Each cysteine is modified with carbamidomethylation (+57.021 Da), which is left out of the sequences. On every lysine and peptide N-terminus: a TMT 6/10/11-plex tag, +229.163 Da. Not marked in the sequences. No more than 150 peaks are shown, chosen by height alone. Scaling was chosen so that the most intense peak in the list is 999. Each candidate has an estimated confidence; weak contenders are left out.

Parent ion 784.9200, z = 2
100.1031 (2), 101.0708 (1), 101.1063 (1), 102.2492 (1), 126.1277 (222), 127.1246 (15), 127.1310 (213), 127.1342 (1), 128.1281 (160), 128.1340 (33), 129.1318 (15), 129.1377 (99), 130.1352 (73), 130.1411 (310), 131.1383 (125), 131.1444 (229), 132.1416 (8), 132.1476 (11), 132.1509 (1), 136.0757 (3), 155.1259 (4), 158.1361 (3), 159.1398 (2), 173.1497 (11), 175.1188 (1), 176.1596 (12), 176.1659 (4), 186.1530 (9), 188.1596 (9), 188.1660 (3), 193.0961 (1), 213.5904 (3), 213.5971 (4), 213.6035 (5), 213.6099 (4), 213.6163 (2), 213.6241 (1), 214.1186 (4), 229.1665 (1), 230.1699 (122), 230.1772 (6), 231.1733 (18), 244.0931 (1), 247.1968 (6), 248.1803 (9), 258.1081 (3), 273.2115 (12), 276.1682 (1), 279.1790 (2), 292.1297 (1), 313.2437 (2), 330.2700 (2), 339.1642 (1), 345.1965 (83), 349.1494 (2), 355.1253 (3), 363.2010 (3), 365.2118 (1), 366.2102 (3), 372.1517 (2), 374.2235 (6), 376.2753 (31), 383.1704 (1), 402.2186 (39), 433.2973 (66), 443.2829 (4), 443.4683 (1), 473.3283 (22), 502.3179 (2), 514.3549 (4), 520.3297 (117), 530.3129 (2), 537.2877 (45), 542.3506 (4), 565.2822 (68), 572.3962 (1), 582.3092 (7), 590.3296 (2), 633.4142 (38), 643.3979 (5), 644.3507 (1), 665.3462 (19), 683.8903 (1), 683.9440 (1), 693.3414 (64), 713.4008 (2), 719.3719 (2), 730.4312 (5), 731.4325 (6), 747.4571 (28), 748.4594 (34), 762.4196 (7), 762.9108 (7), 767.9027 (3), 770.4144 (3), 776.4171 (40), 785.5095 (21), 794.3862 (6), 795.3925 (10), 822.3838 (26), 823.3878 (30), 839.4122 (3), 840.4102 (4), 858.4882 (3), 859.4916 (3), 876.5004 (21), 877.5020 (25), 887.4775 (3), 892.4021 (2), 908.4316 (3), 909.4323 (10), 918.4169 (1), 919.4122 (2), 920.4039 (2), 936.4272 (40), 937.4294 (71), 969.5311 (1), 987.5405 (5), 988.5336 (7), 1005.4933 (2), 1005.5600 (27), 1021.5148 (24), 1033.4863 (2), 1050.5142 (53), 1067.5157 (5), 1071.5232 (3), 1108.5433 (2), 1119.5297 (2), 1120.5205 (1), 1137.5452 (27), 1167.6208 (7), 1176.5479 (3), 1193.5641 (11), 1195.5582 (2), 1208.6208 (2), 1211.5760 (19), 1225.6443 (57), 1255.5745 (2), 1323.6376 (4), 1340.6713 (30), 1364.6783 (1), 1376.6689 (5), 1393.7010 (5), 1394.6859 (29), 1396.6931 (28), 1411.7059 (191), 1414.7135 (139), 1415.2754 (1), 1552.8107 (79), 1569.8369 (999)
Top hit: DGYQENISGK (confidence 99%)
Monoisotopic mass: 1567.8248 Da
Error: +0.4 ppm
Explained intensity: 52%
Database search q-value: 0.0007
Protein: Sciellin (SCEL, O95171)
Location: 593-602
Neutral mass: 1567.825 Da
Residues the ladder does not order: none
Annotation: y1 +K 376.2753; y2 +G 433.2973; y3 +S 520.3297; y4 +I 633.4142; y5 +N 747.4571; y6 +E 876.5004; y8 +YQ 1167.6208; b1 +D 345.1965; b2 +G 402.2186; b3 +Y 565.2822; b4 +Q 693.3414; b5 +E 822.3838; b6 +N 936.4272; b9 +ISG 1193.5641; y3-H2O 502.3179; y5-NH3 730.4312; y6-H2O 858.4882; y7-NH3 987.5405; b6-H2O 918.4169; b9-NH3 1176.5479; a2 374.2235; a3 537.2877; a4 665.3462; a5 794.3862; a6 908.4316; int GYQ 349.1494; int QEN 372.1517; immonium Q 101.0708; immonium Y 136.0757; whole tag 230.1699; reporter ion 126.1277; reporter ion 127.1246; reporter ion 127.1310; reporter ion 127.1342; reporter ion 128.1281; reporter ion 128.1340; reporter ion 129.1318; reporter ion 129.1377; reporter ion 130.1352; reporter ion 130.1411; reporter ion 131.1383; reporter ion 131.1444; reporter ion 13C 132.1416; reporter ion 13C 132.1476; whole tag 13C 231.1733; y6-H2O 13C 859.4916

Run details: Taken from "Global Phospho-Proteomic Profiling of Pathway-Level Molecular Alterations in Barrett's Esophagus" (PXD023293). The sample analysed here came from Homo sapiens. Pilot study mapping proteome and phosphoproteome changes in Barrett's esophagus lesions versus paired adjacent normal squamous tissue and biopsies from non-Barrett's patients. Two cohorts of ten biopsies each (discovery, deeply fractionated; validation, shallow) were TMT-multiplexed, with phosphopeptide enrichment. Conditions of this sample: material: esophageal biopsy; multiplexed: Barrett's esophagus, paired adjacent normal and non-Barrett's control biopsies. Digestion enzyme: trypsin. Run on Q Exactive HF-X. Note that fragments of known charge are reported as if singly charged.